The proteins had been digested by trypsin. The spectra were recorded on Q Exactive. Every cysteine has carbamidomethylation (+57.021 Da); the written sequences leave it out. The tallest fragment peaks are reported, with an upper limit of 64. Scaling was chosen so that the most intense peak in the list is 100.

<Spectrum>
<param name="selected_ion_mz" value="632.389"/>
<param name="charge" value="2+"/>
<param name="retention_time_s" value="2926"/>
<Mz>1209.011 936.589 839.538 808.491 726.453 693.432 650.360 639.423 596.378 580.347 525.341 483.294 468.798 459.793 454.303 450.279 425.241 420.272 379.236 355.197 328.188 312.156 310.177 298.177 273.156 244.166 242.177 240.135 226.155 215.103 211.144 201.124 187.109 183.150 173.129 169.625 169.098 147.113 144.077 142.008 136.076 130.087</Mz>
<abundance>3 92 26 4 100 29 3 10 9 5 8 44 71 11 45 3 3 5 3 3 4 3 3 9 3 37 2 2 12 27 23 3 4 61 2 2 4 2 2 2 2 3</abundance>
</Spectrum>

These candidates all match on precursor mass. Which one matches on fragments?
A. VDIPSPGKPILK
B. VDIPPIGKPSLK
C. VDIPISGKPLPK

VDIPISGKPLPK, labeled C.

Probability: 99%
What each peak is:
m/z 726.453: y7
m/z 936.589: y9
m/z 468.798: y9^2
m/z 183.150: int IP-CO
m/z 454.303: y4
m/z 483.294: int PISGK
m/z 244.166: y2
m/z 215.103: b2
m/z 839.538: y8
m/z 211.144: int IP
m/z 226.155: y2-H2O
m/z 459.793: y9-H2O^2
m/z 639.423: y6
m/z 298.177: int PIS
m/z 525.341: y10^2
m/z 420.272: y8^2
m/z 580.347: int PISGKP
m/z 187.109: a2
m/z 328.188: b3
m/z 273.156: int SGK
m/z 425.241: b4
m/z 310.177: b3-H2O
m/z 130.087: y1-NH3
m/z 355.197: int PISG
m/z 201.124: int IS
m/z 173.129: int IS-CO
m/z 147.113: y1